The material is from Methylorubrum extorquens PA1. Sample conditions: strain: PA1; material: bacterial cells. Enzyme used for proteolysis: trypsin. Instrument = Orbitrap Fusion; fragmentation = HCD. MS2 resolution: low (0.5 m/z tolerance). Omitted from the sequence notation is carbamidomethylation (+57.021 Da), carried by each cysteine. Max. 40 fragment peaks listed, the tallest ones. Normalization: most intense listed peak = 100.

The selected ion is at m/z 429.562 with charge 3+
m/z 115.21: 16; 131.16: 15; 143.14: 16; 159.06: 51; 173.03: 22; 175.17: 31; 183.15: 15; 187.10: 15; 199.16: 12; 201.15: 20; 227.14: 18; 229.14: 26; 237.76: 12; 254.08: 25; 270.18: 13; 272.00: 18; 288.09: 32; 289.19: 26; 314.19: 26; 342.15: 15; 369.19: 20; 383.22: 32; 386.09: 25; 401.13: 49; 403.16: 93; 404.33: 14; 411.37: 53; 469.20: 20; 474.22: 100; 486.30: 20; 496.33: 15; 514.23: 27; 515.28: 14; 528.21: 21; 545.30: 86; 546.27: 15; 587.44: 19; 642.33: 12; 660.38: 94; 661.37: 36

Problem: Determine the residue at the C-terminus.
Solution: R, arginine.

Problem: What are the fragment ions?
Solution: y1 at 175.17, b2-H2O at 183.15, b2 at 201.15, y4++ at 237.76, y2 at 289.19, b6++ at 314.19, b4-H2O at 383.22, b4 at 401.13, y3 at 403.16, y3 isotope at 404.33, y4 at 474.22, a5 at 486.30, b5-H2O at 496.33, b5 at 514.23, y5 at 545.30, y5 isotope at 546.27, y11++ at 587.44, y6-H2O at 642.33, y6 at 660.38, y6 isotope at 661.37

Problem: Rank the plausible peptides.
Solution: LSAELLDAANNR
Estimated probability: 0.99
Other candidates: none